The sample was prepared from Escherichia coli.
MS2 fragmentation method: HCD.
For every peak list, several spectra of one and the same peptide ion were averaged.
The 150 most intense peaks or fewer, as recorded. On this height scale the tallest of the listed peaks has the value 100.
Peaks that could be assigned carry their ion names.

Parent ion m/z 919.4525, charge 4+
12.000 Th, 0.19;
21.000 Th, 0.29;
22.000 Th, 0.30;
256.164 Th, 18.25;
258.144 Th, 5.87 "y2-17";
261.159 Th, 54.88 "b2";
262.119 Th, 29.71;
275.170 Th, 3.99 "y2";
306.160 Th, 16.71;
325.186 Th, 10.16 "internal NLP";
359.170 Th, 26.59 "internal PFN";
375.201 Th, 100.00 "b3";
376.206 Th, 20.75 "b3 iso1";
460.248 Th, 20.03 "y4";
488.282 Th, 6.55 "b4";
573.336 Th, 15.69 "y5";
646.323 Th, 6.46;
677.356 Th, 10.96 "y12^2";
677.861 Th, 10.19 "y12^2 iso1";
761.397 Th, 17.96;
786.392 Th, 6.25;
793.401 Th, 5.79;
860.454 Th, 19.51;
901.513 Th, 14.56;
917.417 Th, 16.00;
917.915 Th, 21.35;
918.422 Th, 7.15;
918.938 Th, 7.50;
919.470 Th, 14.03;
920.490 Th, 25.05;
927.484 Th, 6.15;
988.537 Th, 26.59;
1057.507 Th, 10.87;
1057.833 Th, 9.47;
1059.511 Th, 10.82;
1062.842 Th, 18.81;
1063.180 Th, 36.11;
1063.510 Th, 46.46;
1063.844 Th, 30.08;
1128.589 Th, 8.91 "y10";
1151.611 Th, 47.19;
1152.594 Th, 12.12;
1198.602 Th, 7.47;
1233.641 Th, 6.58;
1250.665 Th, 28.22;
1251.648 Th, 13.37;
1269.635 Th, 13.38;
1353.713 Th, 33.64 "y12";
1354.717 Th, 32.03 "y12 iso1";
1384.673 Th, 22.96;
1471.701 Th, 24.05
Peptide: LFNLPFNMN(+0.98)TFHQMWGVKDPQEAQNIINAQK
Assignment confidence: tentative, 45%
Other candidates: LFNLPFN(+0.98)MNTFHQMWGVKDPQEAQNIINAQK [tentative, 45%]
The doubt is over which residue is modified.